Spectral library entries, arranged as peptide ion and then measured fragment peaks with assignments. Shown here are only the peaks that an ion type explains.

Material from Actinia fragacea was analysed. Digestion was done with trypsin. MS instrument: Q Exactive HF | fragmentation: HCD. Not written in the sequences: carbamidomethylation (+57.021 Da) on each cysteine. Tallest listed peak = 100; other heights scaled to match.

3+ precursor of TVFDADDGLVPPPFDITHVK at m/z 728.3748
110.072 6 = Imm-H,
120.081 26 = Imm-F,
129.102 15 = y1-18,
147.113 15 = y1,
167.118 8 = internal-PP-28,
169.134 4 = internal-VP-28,
171.113 8 = internal-GL,
173.129 87 = a2,
187.071 5 = internal-DA,
195.113 10 = internal-PP,
197.129 6 = internal-VP,
201.124 41 = b2,
215.139 6 = internal-IT,
246.181 8 = y2,
286.140 12 = internal-DGL,
383.240 5 = y3,
401.166 8 = internal-DDGL,
433.209 5 = internal-VFDA,
449.166 10 = internal-FDAD,
467.260 8 = y4-17,
478.764 19 = y8(2+),
484.284 5 = y4,
527.290 87 = y9(2+),
554.260 4 = internal-PPPFD,
575.816 85 = y10(2+),
597.369 10 = y5,
712.397 11 = y6,
803.316 9 = b8-18,
821.325 10 = b8,
859.469 7 = y7,
916.402 7 = b9-18,
934.408 7 = b9,
956.516 44 = y8,
1053.570 44 = y9,
1150.624 100 = y10
Confidence: very strong

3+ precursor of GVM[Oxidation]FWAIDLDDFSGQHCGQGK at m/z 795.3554
120.081 66 = Imm-F,
129.102 86 = a2,
130.086 17 = y1-17,
147.113 34 = y1,
157.097 58 = b2,
159.092 36 = Imm-W,
186.123 15 = y2-18,
187.107 15 = y2-17,
300.156 19 = internal-AID,
304.132 100 = b3,
344.145 18 = internal-DLD,
405.191 30 = internal-FWA,
479.710 14 = y9(2+),
481.189 27 = internal-M[Oxidation]FW,
549.243 35 = y5,
686.302 38 = y6,
724.810 14 = y13(2+),
725.311 15 = y13(2+) isotope,
782.326 34 = y14(2+),
838.866 36 = y15(2+),
871.382 27 = y8,
874.386 45 = y16(2+),
958.415 42 = y9,
967.431 15 = y17(2+),
967.925 32 = y17(2+) isotope,
1105.483 18 = y10,
1220.496 19 = y11,
1335.525 35 = y12,
1448.625 18 = y13,
1563.629 29 = y14
Confidence: very strong

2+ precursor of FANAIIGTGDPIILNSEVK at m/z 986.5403
102.055 4 = Imm-E,
120.081 29 = Imm-F,
129.102 7 = y1-18,
130.086 9 = y1-17,
145.061 6 = internal-GD-28,
147.113 16 = y1,
173.056 41 = internal-GD,
185.129 5 = internal-AI,
186.088 20 = internal-AN,
191.118 4 = a2,
201.124 8 = internal-EV-28,
219.113 13 = b2,
229.119 8 = internal-EV,
246.181 9 = y2,
257.124 15 = internal-ANA,
299.171 18 = internal-NAI,
324.228 7 = internal-PII,
331.125 7 = internal-NSE,
333.156 60 = b3,
370.209 14 = internal-ANAI,
376.198 24 = a4,
404.193 100 = b4,
412.254 4 = internal-NAII,
437.311 4 = internal-PIIL,
444.209 8 = internal-LNSE,
462.256 10 = y4,
489.282 31 = a5,
500.250 20 = b5-17,
517.277 44 = b5,
576.299 24 = y5,
613.335 9 = b6-17,
630.364 5 = b6,
689.382 32 = y6,
802.465 21 = y7,
995.570 6 = y9-17,
1012.601 73 = y9,
1127.624 7 = y10,
1184.652 26 = y11,
1285.703 19 = y12,
1324.713 10 = y13-18,
1342.720 86 = y13,
1437.793 7 = y14-18,
1438.786 10 = y14-17,
1455.803 60 = y14,
1568.900 10 = y15,
1569.899 12 = y15 isotope
Confidence: very strong

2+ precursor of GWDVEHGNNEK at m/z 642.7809
102.055 22 = Imm-E,
110.071 29 = Imm-H,
129.102 100 = y1-18,
130.086 23 = y1-17,
147.112 42 = y1,
216.112 34 = a2,
244.107 31 = b2,
258.143 6 = y2-18,
359.133 43 = b3,
463.717 6 = y8(2+),
521.230 14 = y9(2+),
561.259 24 = y5,
634.273 6 = prec-17(2+),
696.308 7 = a6,
698.318 21 = y6,
724.303 7 = b6,
809.347 7 = y7-18,
827.360 26 = y7,
926.426 15 = y8,
1024.430 9 = y9-17,
1041.450 23 = y9,
1138.441 7 = b10
Confidence: very strong